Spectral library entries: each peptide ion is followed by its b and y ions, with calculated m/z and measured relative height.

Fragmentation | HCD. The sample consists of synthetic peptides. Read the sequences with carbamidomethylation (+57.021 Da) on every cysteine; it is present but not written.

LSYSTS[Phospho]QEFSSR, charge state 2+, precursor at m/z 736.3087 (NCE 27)
175.119   33 [y1]
201.123   48 [b2]
262.151   27 [y2]
349.183   61 [y3]
451.219   20 [b4]
496.251   66 [y4]
511.203   17 [y8 2+]
554.719   29 [y9 2+]
625.294   31 [y5]
636.251   100 [y10 2+]
679.767   30 [y11 2+]
753.353   38 [y6]
920.351   38 [y7]
1021.399   40 [y8]
1108.431   99 [y9]

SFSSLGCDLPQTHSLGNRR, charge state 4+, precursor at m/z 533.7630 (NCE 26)
175.119   2 [y1]
235.108   38 [b2]
322.140   5 [b3]
389.211   19 [y10 3+]
409.172   2 [b4]
420.233   2 [y7 2+]
426.906   10 [y11 3+]
470.757   2 [y8 2+]
518.592   14 [y13 3+]
522.256   6 [b5]
534.786   5 [y9 2+]
537.599   33 [y14 3+]
575.293   41 [y15 3+]
583.313   100 [y10 2+]
604.304   14 [y16 3+]
633.315   56 [y17 3+]
639.855   20 [y11 2+]
682.338   3 [y18 3+]
697.368   43 [y12 2+]
777.384   28 [y13 2+]
805.894   99 [y14 2+]
854.335   6 [b8]
862.436   16 [y15 2+]

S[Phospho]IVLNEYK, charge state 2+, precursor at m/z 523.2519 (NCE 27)
147.113   15 [y1]
281.090   9 [b2]
310.176   11 [y2]
380.158   8 [b3]
383.211   18 [y6 2+]
439.219   4 [y3]
553.262   35 [y4]
666.346   80 [y5]
765.414   100 [y6]
878.498   8 [y7]

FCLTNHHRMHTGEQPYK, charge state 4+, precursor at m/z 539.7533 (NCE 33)
147.113   65 [y1]
308.106   37 [b2]
310.176   15 [y2]
407.229   49 [y3]
498.228   4 [b12 3+]
507.577   4 [y12 3+]
522.238   4 [b4]
541.242   4 [b13 3+]
545.592   7 [y13 3+]
579.274   41 [y14 3+]
583.928   13 [b14 3+]
616.969   100 [y15 3+]
623.803   22 [y10 2+]
636.281   6 [b5]
670.312   90 [y16 3+]
670.633   80 [b16 3+]
692.333   47 [y11 2+]
721.352   23 [y6]
760.862   31 [y12 2+]
811.359   13 [b13 2+]
817.884   22 [y13 2+]
822.399   30 [y7]
868.408   29 [y14 2+]
875.388   7 [b14 2+]

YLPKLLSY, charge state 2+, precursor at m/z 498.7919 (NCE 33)
182.081   22 [y1]
269.113   19 [y2]
277.155   17 [b2]
360.718   32 [y6 2+]
382.197   1 [y3]
408.255   3 [b7 2+]
495.281   4 [y4]
615.386   3 [b5]
623.376   10 [y5]
720.429   100 [y6]
728.471   2 [b6]
815.503   2 [b7]
833.513   2 [y7]